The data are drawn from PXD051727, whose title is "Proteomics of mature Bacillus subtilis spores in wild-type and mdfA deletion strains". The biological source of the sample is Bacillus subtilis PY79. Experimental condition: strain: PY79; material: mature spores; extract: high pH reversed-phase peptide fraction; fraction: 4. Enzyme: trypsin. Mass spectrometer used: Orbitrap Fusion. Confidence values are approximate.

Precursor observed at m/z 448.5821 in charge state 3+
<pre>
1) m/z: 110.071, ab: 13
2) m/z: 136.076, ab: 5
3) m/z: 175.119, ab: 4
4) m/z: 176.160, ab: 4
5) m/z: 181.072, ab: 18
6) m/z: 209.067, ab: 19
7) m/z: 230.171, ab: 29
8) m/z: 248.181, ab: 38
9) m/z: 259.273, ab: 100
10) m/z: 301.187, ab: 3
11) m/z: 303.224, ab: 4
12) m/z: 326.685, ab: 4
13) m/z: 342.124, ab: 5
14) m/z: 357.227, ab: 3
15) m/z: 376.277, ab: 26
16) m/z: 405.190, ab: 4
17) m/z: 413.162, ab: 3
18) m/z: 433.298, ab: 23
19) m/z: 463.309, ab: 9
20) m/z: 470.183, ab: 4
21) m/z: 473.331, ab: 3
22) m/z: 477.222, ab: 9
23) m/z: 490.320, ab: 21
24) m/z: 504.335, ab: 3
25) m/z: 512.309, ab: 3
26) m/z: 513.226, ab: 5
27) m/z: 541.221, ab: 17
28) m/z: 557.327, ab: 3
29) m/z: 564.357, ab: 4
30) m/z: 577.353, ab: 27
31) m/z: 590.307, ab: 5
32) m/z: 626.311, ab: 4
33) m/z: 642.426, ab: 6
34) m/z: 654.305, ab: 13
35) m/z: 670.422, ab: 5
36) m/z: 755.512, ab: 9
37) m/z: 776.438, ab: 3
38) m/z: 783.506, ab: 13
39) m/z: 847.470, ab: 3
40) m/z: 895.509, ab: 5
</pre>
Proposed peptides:
* M(+15.99)GHAGAIISGGK(+229.16): 98%
Modified residues: oxidation on M1 and a TMT 6/10/11-plex tag on K12
Elemental formula: C54[13C]4H99N16[15N]O17S
Calculated monoisotopic mass: 1342.7230 Da
Precursor mass error: +1.1 ppm
Share of listed intensity explained: 43%
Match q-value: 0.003
Observed mass: 1342.724 Da
Order taken from the database: M1-H3
Fragment annotation: 230.171 [cleaved tag]; 577.353 [y4]; 376.277 [y1]; 433.298 [y2]; 490.320 [y3]; 541.221 [b6]; 110.071 [imm H]; 654.305 [b7]; 477.222 [b6-CH4SO]; 590.307 [b7-CH4SO]; 513.226 [a6]; 342.124 [b3]; 626.311 [a7]; 470.183 [b5]; 413.162 [b4]